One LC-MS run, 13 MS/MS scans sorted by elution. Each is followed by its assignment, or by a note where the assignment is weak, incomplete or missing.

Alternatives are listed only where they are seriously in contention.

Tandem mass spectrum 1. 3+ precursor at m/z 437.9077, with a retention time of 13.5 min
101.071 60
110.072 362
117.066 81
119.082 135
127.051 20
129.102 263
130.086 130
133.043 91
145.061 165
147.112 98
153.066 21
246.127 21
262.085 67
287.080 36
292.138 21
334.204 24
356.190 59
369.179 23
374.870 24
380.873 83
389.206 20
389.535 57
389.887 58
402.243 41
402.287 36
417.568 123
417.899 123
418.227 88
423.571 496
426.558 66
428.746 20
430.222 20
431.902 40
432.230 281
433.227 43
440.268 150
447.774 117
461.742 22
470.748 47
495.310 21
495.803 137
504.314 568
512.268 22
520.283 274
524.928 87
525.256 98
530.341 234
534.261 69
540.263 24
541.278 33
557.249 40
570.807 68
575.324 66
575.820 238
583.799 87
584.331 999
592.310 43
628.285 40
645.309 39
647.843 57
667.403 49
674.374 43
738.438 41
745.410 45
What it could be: {"[Carbamyl]-TC[Carbamidomethyl]IRAHQRVK": "99%"}
Formula: C53H94N22O15S | Intensity explained: 62% | Taxon: Homo sapiens
Ion assignments: 101.071 (imm(Q)), 110.072 (imm(H)), 117.066 (a(1)), 129.102 (y(1)-H2O), 130.086 (y(1)-NH3), 133.043 (imm(C(cam))), 145.061 (b(1)), 147.112 (y(1)), 287.080 (b(2)-H2O), 334.204 (y(5)²⁺), 389.887 (y(9)³⁺), 402.287 (y(3)), 430.222 (int. C[Carbamidomethyl]IR), 431.902 (p-H2O³⁺), 432.230 (p-NH3³⁺), 447.774 (y(7)²⁺), 495.803 (y(8)-NH3²⁺), 504.314 (y(8)²⁺), 525.256 (b(8)-NH3²⁺), 530.341 (y(4)), 557.249 (b(4)-NH3), 575.820 (y(9)-NH3²⁺), 584.331 (y(9)²⁺), 628.285 (b(5)-NH3), 645.309 (b(5)), 667.403 (y(5)), 738.438 (y(6))

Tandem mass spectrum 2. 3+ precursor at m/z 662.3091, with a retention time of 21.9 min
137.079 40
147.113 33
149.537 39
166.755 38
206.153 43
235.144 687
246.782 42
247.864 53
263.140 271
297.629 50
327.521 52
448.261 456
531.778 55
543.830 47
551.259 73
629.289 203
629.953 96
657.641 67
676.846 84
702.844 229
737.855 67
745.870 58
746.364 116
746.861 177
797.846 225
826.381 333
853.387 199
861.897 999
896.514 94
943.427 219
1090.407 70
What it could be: {"VYAC[Carbamidomethyl]SHC[Carbamidomethyl]PDSRRTFTK": "90%"}
Formula: C83H129N27O26S2 | Intensity explained: 78% | Taxon: Homo sapiens
Ion assignments: 147.113 (y(1)), 235.144 (a(2)), 263.140 (b(2)), 448.261 (y(7)²⁺), 629.289 (y(15)³⁺), 702.844 (y(11)²⁺), 737.855 (y(12)-NH3²⁺), 746.364 (y(12)²⁺), 746.861 (y(12)²⁺ 13C), 826.381 (y(13)²⁺), 853.387 (y(14)-NH3²⁺), 861.897 (y(14)²⁺), 943.427 (y(15)²⁺), 1090.407 (b(9))

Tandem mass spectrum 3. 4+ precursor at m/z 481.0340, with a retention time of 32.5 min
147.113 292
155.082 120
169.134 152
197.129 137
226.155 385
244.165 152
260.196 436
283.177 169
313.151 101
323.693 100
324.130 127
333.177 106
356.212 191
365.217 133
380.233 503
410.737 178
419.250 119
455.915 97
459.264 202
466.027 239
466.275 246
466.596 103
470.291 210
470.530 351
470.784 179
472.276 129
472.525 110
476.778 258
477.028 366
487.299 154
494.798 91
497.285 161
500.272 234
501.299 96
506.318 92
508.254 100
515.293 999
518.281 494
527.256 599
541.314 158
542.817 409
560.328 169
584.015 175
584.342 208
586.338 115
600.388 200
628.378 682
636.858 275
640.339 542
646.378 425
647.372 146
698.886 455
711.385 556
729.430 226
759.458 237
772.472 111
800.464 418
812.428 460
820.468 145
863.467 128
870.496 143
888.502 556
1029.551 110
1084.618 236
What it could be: {"[Carbamyl]-KKPKPTNPVEIKEELK": "99%"}
Formula: C86H149N23O26 | Intensity explained: 44% | Taxon: Homo sapiens
Ion assignments: 147.113 (y(1)), 169.134 (int. PV-CO), 197.129 (int. PV), 226.155 (int. KP), 260.196 (y(2)), 283.177 (b(2)-NH3), 313.151 (int. PTN), 323.693 (y(5)²⁺), 380.233 (y(6)²⁺), 410.737 (b(7)-NH3²⁺), 419.250 (b(7)²⁺), 459.264 (b(8)-NH3²⁺), 476.778 (p-NH3⁴⁺), 477.028 (p-NH3⁴⁺ 13C), 500.272 (y(4)-H2O), 518.281 (y(4)), 541.314 (y(14)³⁺), 542.817 (y(9)²⁺), 584.015 (y(15)³⁺), 646.378 (y(5)), 698.886 (y(12)²⁺), 759.458 (y(6)), 820.468 (b(7)-NH3), 870.496 (y(7)-H2O), 888.502 (y(7)), 1084.618 (y(9))

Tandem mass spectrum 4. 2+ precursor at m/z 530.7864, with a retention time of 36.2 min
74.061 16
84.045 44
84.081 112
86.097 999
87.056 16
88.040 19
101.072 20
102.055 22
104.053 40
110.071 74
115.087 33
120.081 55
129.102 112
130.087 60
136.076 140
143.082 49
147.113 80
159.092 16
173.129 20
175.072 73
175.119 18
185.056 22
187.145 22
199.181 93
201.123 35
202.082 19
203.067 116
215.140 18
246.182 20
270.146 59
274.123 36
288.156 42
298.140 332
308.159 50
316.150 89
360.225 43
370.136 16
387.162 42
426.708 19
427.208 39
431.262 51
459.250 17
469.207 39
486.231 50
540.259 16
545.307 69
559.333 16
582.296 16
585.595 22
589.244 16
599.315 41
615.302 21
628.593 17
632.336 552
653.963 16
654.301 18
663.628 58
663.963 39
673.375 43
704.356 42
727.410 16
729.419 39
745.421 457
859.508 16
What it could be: {"DSIISNANVK": "99%"}
Formula: C44H77N13O17 | Intensity explained: 72% | Taxon: Homo sapiens
Ion assignments: 84.081 (imm(K-NH3)), 86.097 (imm(L/I)), 87.056 (imm(N)), 88.040 (a(1)), 129.102 (y(1)-H2O), 130.087 (y(1)-NH3), 147.113 (y(1)), 173.129 (int. SI-CO), 175.072 (a(2)), 185.056 (b(2)-H2O), 201.123 (int. SI), 202.082 (int. SN), 203.067 (b(2)), 246.182 (y(2)), 288.156 (a(3)), 298.140 (b(3)-H2O), 308.159 (y(6)-NH3²⁺), 316.150 (b(3)), 360.225 (y(3)), 387.162 (int. SNAN), 431.262 (y(4)), 545.307 (y(5)), 632.336 (y(6)), 727.410 (y(7)-H2O), 745.421 (y(7))

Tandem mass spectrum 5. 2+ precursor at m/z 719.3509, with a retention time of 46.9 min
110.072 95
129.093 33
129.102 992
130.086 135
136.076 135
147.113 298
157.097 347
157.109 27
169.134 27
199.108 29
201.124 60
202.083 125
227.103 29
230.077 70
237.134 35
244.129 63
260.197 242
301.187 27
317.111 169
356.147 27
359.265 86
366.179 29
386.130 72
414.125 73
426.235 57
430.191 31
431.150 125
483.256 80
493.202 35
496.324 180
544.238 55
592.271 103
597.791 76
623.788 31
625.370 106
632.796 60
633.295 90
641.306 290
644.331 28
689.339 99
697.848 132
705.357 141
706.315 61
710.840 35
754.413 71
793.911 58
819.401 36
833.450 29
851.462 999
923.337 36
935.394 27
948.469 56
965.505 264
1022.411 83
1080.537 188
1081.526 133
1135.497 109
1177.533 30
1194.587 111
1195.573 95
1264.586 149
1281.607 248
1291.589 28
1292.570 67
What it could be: {"[Carbamyl]-ISNDNPEEHVLK": "99%"}
Formula: C60H96N18O23 | Intensity explained: 78% | Taxon: Homo sapiens
Ion assignments: 110.072 (imm(H)), 129.102 (a(1)), 130.086 (y(1)-NH3), 147.113 (y(1)), 157.097 (b(1)), 199.108 (int. PE-CO), 202.083 (int. SN), 227.103 (int. PE), 230.077 (int. ND), 237.134 (int. HV), 244.129 (b(2)), 260.197 (y(2)), 317.111 (int. SND), 356.147 (int. PEE), 359.265 (y(3)), 366.179 (int. EHV), 426.235 (y(7)²⁺), 431.150 (int. SNDN), 483.256 (y(8)²⁺), 493.202 (int. PEEH), 496.324 (y(4)), 592.271 (int. PEEHV), 597.791 (y(10)²⁺), 625.370 (y(5)), 632.796 (y(11)-NH3²⁺), 633.295 (y(11)-NH3²⁺ 13C), 641.306 (y(11)²⁺), 705.357 (int. PEEHVL), 710.840 (p-NH3²⁺), 754.413 (y(6)), 833.450 (y(7)-H2O), 851.462 (y(7)), 965.505 (y(8)), 1080.537 (y(9)), 1264.586 (y(11)-NH3), 1281.607 (y(11)), 1291.589 (b(11))

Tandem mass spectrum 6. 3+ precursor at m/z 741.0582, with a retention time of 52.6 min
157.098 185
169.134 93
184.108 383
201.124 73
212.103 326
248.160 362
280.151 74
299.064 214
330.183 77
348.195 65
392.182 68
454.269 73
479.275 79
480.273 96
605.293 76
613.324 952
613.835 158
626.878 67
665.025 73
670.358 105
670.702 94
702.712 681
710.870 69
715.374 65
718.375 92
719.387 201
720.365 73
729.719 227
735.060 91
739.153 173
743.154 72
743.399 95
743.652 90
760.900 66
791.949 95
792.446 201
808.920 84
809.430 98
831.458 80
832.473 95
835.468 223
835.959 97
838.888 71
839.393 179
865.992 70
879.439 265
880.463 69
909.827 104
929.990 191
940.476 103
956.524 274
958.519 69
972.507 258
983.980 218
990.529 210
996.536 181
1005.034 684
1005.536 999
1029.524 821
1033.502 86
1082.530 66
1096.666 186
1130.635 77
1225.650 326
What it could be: {"NPPNQSSNERPPSLLVIETK isolated at M+1": "75%", "NPPN[Deamidated]QSSNERPPSLLVIETK": "10%"}
Taxon: Homo sapiens
Ion assignments for the first candidate: 184.108 (a(2)), 212.103 (b(2)), 248.160 (y(2)), 626.878 (y(11)²⁺), 670.358 (y(18)³⁺), 702.712 (y(19)³⁺), 735.060 (p-NH3³⁺), 791.949 (y(14)²⁺), 792.446 (y(14)²⁺ 13C), 835.468 (y(15)²⁺), 956.524 (y(17)²⁺), 996.536 (y(18)-NH3²⁺), 1005.034 (y(18)²⁺), 1005.536 (y(18)²⁺ 13C), 1096.666 (y(10))

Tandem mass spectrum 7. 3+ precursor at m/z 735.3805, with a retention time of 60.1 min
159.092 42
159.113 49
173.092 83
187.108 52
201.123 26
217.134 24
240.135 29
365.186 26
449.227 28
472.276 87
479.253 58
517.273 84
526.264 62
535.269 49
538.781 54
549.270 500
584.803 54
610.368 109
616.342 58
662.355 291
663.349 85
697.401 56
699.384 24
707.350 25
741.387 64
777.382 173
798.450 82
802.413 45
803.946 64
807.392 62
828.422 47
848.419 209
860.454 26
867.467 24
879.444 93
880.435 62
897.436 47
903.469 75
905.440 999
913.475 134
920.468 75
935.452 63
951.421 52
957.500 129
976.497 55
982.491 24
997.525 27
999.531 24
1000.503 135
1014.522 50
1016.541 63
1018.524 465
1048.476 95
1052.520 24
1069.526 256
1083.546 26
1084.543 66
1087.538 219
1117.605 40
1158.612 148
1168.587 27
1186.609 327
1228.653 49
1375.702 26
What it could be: {"ATPRLASTN[Deamidated]SSVLGADLPSSMK": "99%"}
Formula: C92H158N26O34S | Intensity explained: 69% | Taxon: Homo sapiens
Ion assignments: 159.113 (int. SV-CO), 173.092 (b(2)), 187.108 (int. SV), 365.186 (y(3)), 535.269 (b(11)-H2O²⁺), 549.270 (y(5)), 584.803 (b(12)-H2O²⁺), 610.368 (b(6)), 662.355 (y(6)), 697.401 (b(7)), 777.382 (y(7)), 798.450 (b(8)), 848.419 (y(8)), 905.440 (y(9)), 913.475 (b(9)), 920.468 (b(19)²⁺), 982.491 (b(10)-H2O), 1000.503 (b(10)), 1018.524 (y(10)), 1069.526 (b(11)-H2O), 1087.538 (b(11)), 1158.612 (a(12)), 1168.587 (b(12)-H2O), 1186.609 (b(12))

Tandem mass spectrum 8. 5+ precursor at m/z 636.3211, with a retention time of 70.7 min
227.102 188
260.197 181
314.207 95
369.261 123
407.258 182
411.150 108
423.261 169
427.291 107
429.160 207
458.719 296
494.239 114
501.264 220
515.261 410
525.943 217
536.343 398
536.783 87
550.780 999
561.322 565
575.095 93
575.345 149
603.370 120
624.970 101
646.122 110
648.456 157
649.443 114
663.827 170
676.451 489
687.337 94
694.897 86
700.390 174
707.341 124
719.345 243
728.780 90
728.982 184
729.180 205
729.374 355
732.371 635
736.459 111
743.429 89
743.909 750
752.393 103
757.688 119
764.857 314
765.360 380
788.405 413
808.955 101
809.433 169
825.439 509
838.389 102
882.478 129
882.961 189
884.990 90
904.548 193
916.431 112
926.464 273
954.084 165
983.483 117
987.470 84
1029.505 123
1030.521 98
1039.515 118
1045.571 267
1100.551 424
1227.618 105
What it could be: {"KQERMDQIAPESDYSLRAYC[Carbamidomethyl]SILYLK": "90%"}
Formula: C139H221N37O44S2 | Intensity explained: 49% | Taxon: Homo sapiens
Ion assignments: 227.102 (int. PE), 260.197 (y(2)), 314.207 (int. SIL), 423.261 (y(3)), 429.160 (int. PESD), 458.719 (b(7)²⁺), 515.261 (b(8)²⁺), 536.343 (y(4)), 550.780 (b(9)²⁺), 663.827 (b(11)²⁺), 700.390 (y(11)²⁺), 707.341 (b(12)²⁺), 736.459 (y(6)), 743.909 (y(12)²⁺), 764.857 (b(13)²⁺), 765.360 (b(13)²⁺ 13C), 825.439 (y(13)²⁺), 882.961 (y(14)²⁺), 916.431 (b(7)), 926.464 (y(15)²⁺), 1029.505 (b(8)), 1030.521 (y(17)-H2O²⁺), 1039.515 (y(17)²⁺), 1100.551 (b(9))

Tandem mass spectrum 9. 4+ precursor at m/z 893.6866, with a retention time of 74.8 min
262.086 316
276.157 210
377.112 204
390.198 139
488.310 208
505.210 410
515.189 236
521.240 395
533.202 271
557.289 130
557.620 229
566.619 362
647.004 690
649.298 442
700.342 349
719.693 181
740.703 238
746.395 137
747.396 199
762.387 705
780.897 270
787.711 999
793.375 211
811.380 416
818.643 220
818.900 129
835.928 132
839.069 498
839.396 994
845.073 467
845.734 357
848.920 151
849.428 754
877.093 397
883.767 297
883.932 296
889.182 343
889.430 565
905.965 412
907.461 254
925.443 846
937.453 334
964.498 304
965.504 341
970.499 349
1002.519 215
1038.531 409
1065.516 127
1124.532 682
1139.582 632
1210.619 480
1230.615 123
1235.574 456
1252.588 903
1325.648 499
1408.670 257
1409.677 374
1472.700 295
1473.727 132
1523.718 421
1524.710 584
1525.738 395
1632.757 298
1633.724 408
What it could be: {"MRLTIPC[Carbamidomethyl]RALTC[Carbamidomethyl]SHLQC[Carbamidomethyl]FDATLYIQMNEK isolated at M+1": "90%"}
Formula: C152H248N44O45S5 | Intensity explained: 51% | Taxon: Homo sapiens
Ion assignments: 262.086 (int. TC[Carbamidomethyl]), 276.157 (y(2)), 390.198 (y(3)), 521.240 (y(4)), 566.619 (b(14)³⁺), 647.004 (b(16)³⁺), 649.298 (y(5)), 700.342 (b(17)³⁺), 762.387 (y(6)), 780.897 (b(13)²⁺), 787.711 (b(19)³⁺), 793.375 (y(26)⁴⁺), 811.380 (b(20)³⁺), 845.073 (b(21)³⁺), 849.428 (b(14)²⁺), 889.182 (p-NH3⁴⁺), 889.430 (p-NH3⁴⁺ 13C), 905.965 (b(15)²⁺), 925.443 (y(7)), 937.453 (y(15)²⁺), 1038.531 (y(8)), 1139.582 (y(9)), 1210.619 (y(10)), 1325.648 (y(11)), 1472.700 (y(12)), 1525.738 (b(25)²⁺), 1632.757 (y(13))

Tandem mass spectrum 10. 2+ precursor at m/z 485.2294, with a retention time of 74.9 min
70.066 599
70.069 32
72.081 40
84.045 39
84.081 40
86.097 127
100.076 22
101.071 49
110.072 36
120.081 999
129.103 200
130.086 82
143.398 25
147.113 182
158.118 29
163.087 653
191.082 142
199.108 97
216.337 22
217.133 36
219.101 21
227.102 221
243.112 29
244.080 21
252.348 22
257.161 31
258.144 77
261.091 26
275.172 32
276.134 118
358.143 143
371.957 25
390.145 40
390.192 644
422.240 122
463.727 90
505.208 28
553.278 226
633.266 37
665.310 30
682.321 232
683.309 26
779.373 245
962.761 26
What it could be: {"[Carbamyl]-FPEMFQK": "99%"}
Formula: C45H64N10O12S | Intensity explained: 88% | Taxon: Homo sapiens
Ion assignments: 70.066 (imm(P)), 84.045 (imm(E-H2O)), 84.081 (imm(K-NH3)), 101.071 (imm(Q)), 120.081 (imm(F)), 129.103 (y(1)-H2O), 130.086 (y(1)-NH3), 147.113 (y(1)), 163.087 (a(1)), 191.082 (b(1)), 199.108 (int. PE-CO), 227.102 (int. PE), 257.161 (y(2)-H2O), 258.144 (y(2)-NH3), 261.091 (int. EM), 275.172 (y(2)), 276.134 (int. FQ), 358.143 (int. PEM), 390.192 (y(6)²⁺), 422.240 (y(3)), 505.208 (int. PEMF), 553.278 (y(4)), 633.266 (int. PEMFQ), 682.321 (y(5)), 779.373 (y(6))

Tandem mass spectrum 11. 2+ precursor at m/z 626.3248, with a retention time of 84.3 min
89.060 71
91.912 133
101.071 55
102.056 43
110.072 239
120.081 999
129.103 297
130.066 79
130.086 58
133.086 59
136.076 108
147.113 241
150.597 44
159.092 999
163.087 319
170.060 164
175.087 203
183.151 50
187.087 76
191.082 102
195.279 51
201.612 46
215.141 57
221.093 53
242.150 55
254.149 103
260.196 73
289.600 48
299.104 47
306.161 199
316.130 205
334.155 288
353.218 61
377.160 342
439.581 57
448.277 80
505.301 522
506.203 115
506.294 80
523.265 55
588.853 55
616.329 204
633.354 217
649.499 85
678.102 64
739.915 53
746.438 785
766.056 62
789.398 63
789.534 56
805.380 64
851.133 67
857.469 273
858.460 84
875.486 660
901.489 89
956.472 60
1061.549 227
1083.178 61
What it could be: {"[Carbamyl]-FWELQGSTLK": "99%"}
Formula: C58H86N14O17 | Intensity explained: 69% | Taxon: Homo sapiens
Ion assignments: 101.071 (imm(Q)), 102.056 (imm(E)), 120.081 (imm(F)), 129.103 (y(1)-H2O), 130.086 (y(1)-NH3), 147.113 (y(1)), 159.092 (imm(W)), 163.087 (a(1)), 191.082 (b(1)), 215.141 (int. TL), 242.150 (int. LQ), 260.196 (y(2)), 316.130 (int. WE), 377.160 (b(2)), 448.277 (y(4)), 505.301 (y(5)), 506.203 (b(3)), 616.329 (y(6)-NH3), 633.354 (y(6)), 746.438 (y(7)), 857.469 (y(8)-H2O), 858.460 (y(8)-NH3), 875.486 (y(8)), 1061.549 (y(9))

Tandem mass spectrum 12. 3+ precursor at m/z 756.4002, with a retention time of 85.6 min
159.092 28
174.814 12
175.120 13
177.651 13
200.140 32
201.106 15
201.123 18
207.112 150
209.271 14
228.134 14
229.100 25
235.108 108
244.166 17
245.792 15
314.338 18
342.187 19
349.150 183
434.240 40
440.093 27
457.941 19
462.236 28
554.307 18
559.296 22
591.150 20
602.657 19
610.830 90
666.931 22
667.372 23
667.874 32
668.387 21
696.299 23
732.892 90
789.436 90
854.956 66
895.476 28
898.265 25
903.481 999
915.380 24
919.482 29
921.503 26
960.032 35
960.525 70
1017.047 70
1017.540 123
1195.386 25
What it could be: {"SFNLPMLMLGGGGYTIRNVAR": "90%"}
Formula: C100H163N29O27S2 | Intensity explained: 80% | Taxon: Homo sapiens
Ion assignments: 175.120 (y(1)), 200.140 (int. NL-CO), 201.106 (int. PM-CO), 207.112 (a(2)), 228.134 (int. NL), 229.100 (int. PM), 235.108 (b(2)), 342.187 (int. LPM), 349.150 (b(3)), 434.240 (a(4)), 462.236 (b(4)), 610.830 (y(12)²⁺), 667.372 (y(13)²⁺), 667.874 (y(13)²⁺ 13C), 732.892 (y(14)²⁺), 789.436 (y(15)²⁺), 854.956 (y(16)²⁺), 903.481 (y(17)²⁺), 960.032 (y(18)²⁺), 1017.047 (y(19)²⁺), 1017.540 (y(19)²⁺ 13C)

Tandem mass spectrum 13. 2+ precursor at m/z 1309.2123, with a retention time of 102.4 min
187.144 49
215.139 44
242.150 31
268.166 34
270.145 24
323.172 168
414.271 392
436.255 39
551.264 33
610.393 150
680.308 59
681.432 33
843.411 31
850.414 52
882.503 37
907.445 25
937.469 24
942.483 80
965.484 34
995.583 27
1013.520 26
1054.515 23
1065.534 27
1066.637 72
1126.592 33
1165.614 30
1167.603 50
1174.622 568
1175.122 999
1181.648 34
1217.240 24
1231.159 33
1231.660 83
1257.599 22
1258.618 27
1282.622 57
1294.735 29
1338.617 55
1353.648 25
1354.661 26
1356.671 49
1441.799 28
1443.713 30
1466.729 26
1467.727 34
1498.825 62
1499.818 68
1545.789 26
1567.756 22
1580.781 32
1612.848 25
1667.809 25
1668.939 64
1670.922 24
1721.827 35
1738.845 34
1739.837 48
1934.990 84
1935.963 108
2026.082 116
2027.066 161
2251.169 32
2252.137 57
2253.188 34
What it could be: {"[Carbamyl]-IIPPQPMEGLGFLDALNSAPVPGIK": "99%"}
Formula: C120H193N29O34S | Intensity explained: 66% | Taxon: Homo sapiens
Ion assignments: 268.166 (int. APV), 323.172 (int. PPQ), 414.271 (y(4)), 436.255 (int. IPPQ), 551.264 (int. PPQPM), 610.393 (y(6)), 680.308 (int. PPQPME), 681.432 (y(7)), 882.503 (y(9)), 995.583 (y(10)), 1013.520 (y(20)²⁺), 1066.637 (y(11)), 1165.614 (y(23)-H2O²⁺), 1174.622 (y(23)²⁺), 1175.122 (y(23)²⁺ 13C), 1181.648 (y(12)), 1231.159 (y(24)²⁺), 1231.660 (y(24)²⁺ 13C), 1294.735 (y(13)), 1441.799 (y(14)), 1498.825 (y(15)), 1499.818 (y(15) 13C), 1668.939 (y(17)), 2026.082 (y(20)), 2251.169 (y(22))

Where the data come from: Biological source: Homo sapiens. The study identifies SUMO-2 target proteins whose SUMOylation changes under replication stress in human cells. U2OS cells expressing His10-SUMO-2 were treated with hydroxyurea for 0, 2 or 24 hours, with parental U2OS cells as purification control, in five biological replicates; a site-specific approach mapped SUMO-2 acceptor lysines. Sample details: strain: U2OS; treatment: hydroxyurea; time: 2 h; extract: His10-SUMO-2 conjugate purification (denaturing). Proteins were cut into peptides with trypsin. Acquired with HCD fragmentation.